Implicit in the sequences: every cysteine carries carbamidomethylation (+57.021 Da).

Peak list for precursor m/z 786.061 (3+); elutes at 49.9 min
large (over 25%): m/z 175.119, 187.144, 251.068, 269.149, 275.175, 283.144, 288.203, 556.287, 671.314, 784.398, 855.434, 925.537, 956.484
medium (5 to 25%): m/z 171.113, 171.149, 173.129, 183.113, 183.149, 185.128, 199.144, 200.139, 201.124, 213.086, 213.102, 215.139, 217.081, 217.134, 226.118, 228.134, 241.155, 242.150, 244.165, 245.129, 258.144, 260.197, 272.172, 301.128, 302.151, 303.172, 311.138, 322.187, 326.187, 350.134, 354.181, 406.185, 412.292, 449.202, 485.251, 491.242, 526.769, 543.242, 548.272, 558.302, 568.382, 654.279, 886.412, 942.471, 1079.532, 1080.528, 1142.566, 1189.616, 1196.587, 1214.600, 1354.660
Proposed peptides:
* KIAVGVDNESGGSWTALN(+0.98)AYFR: 98%
Molecular formula: C105H158N28O34 | Monoisotopic mass: 2355.1495 Da | Cleavages seen: 11 of 21
Fragment ions: {"y(1)": 175.119, "internal-AVG": 228.134, "y(2)": 322.187, "internal-N(+0.98)AY": 350.134, "b(4)": 412.292, "y(3)": 485.251, "b(11)-18^2+": 526.769, "y(4)": 556.287, "b(6)": 568.382, "y(5)": 671.314, "y(6)": 784.398, "y(7)": 855.434, "y(8)": 956.484, "y(9)": 1142.566, "b(13)-18": 1196.587, "b(13)": 1214.600}

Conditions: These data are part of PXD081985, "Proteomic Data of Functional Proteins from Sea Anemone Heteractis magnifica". Sample details: organism: Heteractis magnifica; material: tentacle tissue. Protease used: trypsin. The measurements used Q Exactive as the mass spectrometer and HCD for fragmentation.